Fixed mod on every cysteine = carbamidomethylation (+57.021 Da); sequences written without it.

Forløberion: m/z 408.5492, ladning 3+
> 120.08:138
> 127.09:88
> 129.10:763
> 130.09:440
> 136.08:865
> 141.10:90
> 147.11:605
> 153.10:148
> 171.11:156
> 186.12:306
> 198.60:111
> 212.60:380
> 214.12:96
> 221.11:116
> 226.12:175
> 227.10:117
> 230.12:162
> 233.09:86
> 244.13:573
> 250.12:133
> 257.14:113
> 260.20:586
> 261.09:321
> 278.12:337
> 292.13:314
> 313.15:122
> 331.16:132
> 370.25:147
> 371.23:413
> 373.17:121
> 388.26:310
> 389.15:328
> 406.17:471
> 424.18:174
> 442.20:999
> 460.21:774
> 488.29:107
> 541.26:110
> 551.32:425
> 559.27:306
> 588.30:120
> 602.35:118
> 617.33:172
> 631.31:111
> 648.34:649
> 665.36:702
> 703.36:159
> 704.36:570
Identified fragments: y1-H2O = 129.10; y1-NH3 = 130.09; immonium Y = 136.08; y1 = 147.11; int. VN-CO = 186.12; int. VN = 214.12; b2-H2O = 226.12; b2-NH3 = 227.10; b2 = 244.13; int. NY-CO = 250.12; y2 = 260.20; int. NY = 278.12; int. YQ = 292.13; y3-H2O = 370.25; y3-NH3 = 371.23; b3 = 373.17; y3 = 388.26; int. NYQ = 406.17; b4-H2O = 442.20; b4 = 460.21; b5-H2O = 541.26; y4 = 551.32; b5 = 559.27; y5-NH3 = 648.34; y5 = 665.36
Call: KDESVNYQLK [99%]
Precursor error: +5.2 ppm; Share of listed intensity explained: 73%; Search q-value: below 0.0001; Protein: ERBB-3 BINDING PROTEIN 1 (EBP1, Q96327); Residues: 247-256; Species: Arabidopsis thaliana; Precursor neutral mass: 1222.626 Da; Order not fixed by the main ion series: K1-D2

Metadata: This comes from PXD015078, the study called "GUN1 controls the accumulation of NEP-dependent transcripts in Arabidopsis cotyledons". The sample comes from Arabidopsis thaliana. Conditions of this sample: strain: Col-0; genotype: wild type; material: seedlings (cotyledons); treatment: lincomycin; time: 6 days after sowing; extract: soluble protein fraction. The proteins had been digested by trypsin. Spectra were acquired on Q Exactive.